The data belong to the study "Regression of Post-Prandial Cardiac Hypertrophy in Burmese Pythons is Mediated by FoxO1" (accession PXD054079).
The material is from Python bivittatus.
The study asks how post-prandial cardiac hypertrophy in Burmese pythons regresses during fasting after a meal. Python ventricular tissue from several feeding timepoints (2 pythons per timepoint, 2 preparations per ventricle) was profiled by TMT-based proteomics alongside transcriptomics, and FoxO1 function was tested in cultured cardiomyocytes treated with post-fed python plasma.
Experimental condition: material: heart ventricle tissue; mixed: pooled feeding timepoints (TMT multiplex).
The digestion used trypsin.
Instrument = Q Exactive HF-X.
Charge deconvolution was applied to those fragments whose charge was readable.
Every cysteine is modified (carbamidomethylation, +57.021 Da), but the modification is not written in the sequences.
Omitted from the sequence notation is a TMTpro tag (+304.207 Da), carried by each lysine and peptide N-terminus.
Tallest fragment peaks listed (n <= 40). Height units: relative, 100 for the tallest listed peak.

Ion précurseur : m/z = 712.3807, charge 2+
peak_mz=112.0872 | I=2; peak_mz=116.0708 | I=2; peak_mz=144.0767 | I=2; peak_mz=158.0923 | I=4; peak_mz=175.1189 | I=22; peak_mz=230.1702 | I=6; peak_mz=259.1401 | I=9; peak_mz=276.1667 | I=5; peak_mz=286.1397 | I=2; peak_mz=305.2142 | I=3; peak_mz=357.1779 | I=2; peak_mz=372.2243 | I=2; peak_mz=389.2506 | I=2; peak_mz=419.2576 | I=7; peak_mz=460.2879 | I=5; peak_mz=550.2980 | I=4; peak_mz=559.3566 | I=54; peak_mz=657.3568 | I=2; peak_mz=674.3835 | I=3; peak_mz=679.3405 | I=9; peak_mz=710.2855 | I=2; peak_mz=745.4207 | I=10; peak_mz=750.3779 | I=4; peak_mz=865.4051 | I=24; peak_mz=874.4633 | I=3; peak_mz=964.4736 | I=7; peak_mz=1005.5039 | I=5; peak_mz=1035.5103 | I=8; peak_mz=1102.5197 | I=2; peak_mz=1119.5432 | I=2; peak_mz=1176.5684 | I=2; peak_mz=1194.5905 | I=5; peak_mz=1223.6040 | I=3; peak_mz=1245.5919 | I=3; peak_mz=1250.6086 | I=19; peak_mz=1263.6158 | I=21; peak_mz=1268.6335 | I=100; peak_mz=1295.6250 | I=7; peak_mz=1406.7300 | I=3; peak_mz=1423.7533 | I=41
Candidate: NMEADVAITR
ID confidence: 99%
Next best: none close
Mods: only the fixed ones | Chemical formula: C53[13C]7H103N15[15N]2O20S | Calculated monoisotopic mass: 1422.7462 Da | Explained intensity: 57% | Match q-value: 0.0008 | Protein match: 2-oxoglutarate dehydrogenase complex component E1 (OGDH, A0A9F2NUW0) | Observed mass: 1422.747 Da | Stretches of unproven order: none
Matched peaks: 175.1189: y1 | 276.1667: y2 | 389.2506: y3 | 460.2879: y4 | 559.3566: y5 | 674.3835: y6 | 745.4207: y7 | 874.4633: y8 | 1005.5039: y9 | 419.2576: b1 | 550.2980: b2 | 679.3405: b3 | 750.3779: b4 | 865.4051: b5 | 964.4736: b6 | 1035.5103: b7 | 158.0923: y1-17 | 259.1401: y2-17 | 372.2243: y3-17 | 657.3568: y6-17 | 1423.7533: prec | 286.1397: int ADV | 357.1779: int ADVA | 112.0872: Imm-R-17 | 305.2142: whole tag